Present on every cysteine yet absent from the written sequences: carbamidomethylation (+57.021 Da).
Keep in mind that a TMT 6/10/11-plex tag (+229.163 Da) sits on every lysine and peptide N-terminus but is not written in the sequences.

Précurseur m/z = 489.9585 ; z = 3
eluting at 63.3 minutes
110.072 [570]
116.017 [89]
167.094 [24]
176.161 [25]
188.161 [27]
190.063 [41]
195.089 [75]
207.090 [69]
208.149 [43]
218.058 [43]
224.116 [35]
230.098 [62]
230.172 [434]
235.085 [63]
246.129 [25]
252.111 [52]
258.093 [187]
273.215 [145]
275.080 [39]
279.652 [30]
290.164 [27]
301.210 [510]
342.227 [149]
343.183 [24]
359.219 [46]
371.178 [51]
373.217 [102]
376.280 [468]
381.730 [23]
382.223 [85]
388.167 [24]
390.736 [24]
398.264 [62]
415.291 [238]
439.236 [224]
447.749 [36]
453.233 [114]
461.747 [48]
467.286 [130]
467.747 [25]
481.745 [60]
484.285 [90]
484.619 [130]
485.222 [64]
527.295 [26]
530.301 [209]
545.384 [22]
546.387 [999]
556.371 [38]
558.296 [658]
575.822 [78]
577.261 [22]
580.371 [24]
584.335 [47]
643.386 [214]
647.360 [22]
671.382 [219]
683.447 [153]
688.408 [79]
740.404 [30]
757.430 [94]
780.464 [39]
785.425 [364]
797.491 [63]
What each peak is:
| m/z | ion |
|---|---|
| 110.072 | H immonium |
| 167.094 | int. HG-CO |
| 195.089 | int. HG |
| 224.116 | int. NH-CO |
| 230.098 | int. PC-CO |
| 230.172 | whole tag |
| 252.111 | int. NH |
| 258.093 | int. PC |
| 273.215 | a1 |
| 301.210 | b1 |
| 342.227 | y4++ |
| 371.178 | int. PCI |
| 376.280 | y1 |
| 388.167 | int. CIN |
| 390.736 | y5-NH3++ |
| 398.264 | b2 |
| 453.233 | b6-NH3++ |
| 461.747 | b6++ |
| 481.745 | b7-NH3++ |
| 484.285 | precursor-NH3+++ |
| 484.619 | precursor-NH3+++ iso1 |
| 485.222 | int. PCIN |
| 527.295 | y7-NH3++ |
| 530.301 | a3 |
| 546.387 | y3 |
| 558.296 | b3 |
| 575.822 | y8-NH3++ |
| 584.335 | y8++ |
| 643.386 | a4 |
| 671.382 | b4 |
| 683.447 | y4 |
| 757.430 | a5 |
| 780.464 | y5-NH3 |
| 785.425 | b5 |
| 797.491 | y5 |
Candidate: APCINHGLK
Est. probability: 99%
Matched intensity: 79%
Bonds covered: 7 of 8
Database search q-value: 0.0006
Taxon: Desulfitobacterium hafniense
Measured neutral mass: 1466.854 Da
Specificity: one end was not made by the enzyme

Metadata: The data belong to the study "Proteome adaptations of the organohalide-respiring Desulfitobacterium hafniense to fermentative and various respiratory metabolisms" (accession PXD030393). Sample origin: Desulfitobacterium hafniense DCB-2. The sample: strain: DCB-2; material: cells; extract: OFF-Gel peptide fraction; fraction: 12. Enzyme used for proteolysis: trypsin. Spectra were recorded on Orbitrap Fusion Lumos using HCD fragmentation.